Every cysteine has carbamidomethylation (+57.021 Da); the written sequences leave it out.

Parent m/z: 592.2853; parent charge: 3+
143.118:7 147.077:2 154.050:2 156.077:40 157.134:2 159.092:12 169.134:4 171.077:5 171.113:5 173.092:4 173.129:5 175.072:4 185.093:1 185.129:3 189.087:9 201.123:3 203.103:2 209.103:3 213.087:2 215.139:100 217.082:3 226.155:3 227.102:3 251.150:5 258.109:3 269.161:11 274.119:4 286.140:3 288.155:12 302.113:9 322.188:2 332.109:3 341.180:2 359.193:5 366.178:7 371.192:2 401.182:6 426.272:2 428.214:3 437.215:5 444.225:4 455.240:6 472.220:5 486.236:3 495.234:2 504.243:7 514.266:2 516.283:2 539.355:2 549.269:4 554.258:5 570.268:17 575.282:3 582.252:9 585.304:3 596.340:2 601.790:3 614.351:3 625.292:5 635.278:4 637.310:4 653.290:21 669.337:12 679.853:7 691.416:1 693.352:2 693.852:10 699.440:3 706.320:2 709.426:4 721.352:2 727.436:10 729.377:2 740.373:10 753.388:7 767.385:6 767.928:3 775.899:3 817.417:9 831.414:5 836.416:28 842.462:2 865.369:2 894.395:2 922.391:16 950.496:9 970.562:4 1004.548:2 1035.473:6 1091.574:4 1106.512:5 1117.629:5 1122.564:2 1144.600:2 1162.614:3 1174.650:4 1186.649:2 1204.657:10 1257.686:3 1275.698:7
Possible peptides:
1) SEDLHAPDGLAVDWIH: 99%
Mass error: +1.0 ppm; Share of listed intensity explained: 37%; Backbone bonds with an ion: 12 of 15; Protein match: Low-density lipoprotein receptor (Ldlr, P35951); Neutral mass: 1773.834 Da; Order taken from the database: S1-E2, L4-H5, P7-D8
Matched peaks: 156.077 (y1+); 159.092 (immonium W); 189.087 (a2+); 217.082 (b2+); 251.150 (y2-H2O+); 269.161 (y2+); 286.140 (int(DGL)); 322.188 (int(LHA)); 332.109 (b3+); 366.178 (int(DLH)); 401.182 (int(VDW)); 437.215 (int(DLHA)); 455.240 (y3+); 472.220 (int(AVDW)); 514.266 (int(VDWI)); 554.258 (a5+); 570.268 (y4+); 582.252 (b5+); 625.292 (a6+); 635.278 (b6-H2O+); 653.290 (b6+); 669.337 (y5+); 740.373 (y6+); 865.369 (b8+); 894.395 (a9+); 922.391 (b9+); 1035.473 (b10+); 1106.512 (b11+); 1122.564 (y10+)

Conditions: The workflow contained no protease digestion step. Instrument: Q Exactive.